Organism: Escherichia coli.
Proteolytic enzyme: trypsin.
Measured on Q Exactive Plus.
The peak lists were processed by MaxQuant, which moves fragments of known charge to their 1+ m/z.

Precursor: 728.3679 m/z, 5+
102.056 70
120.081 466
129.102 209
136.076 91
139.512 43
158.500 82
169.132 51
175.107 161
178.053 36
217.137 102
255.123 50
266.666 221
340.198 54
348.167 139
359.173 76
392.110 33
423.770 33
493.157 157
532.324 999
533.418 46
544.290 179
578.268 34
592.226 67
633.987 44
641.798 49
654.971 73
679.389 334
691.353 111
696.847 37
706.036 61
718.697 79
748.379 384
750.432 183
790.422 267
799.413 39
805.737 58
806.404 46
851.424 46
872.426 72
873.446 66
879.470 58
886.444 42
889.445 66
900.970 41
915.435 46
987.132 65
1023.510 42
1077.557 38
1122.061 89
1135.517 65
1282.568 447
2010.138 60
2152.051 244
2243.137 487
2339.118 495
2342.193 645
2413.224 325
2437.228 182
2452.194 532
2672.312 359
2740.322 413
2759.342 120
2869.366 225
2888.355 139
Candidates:
1) IGKHNGGQVIHSADERVPFAEVASDGSEAFPFLR - 0.90
Modified residues: none | Molecular formula: C161H245N47O50 | Calculated monoisotopic mass: 3636.8073 Da | Precursor mass error: -1.2 ppm | Share of listed intensity explained: 53% | Source protein: N-methyl-L-tryptophan oxidase (solA, P40874) | Residues: 260-293 | Organism: Escherichia coli
Ion assignments:
ion	m/z
imm(E)	102.056
imm(F)	120.081
y4^2	266.666
y5^2	340.198
y4	532.324
y5	679.389
b21^3	748.379
y6	750.432
b25^3	872.426
y7	879.470
b29^3	987.132
y9	1023.510
b21^2	1122.061
b21	2243.137
y21	2339.118
b22	2342.193
b23	2413.224
b26	2672.312
b27	2759.342
b28	2888.355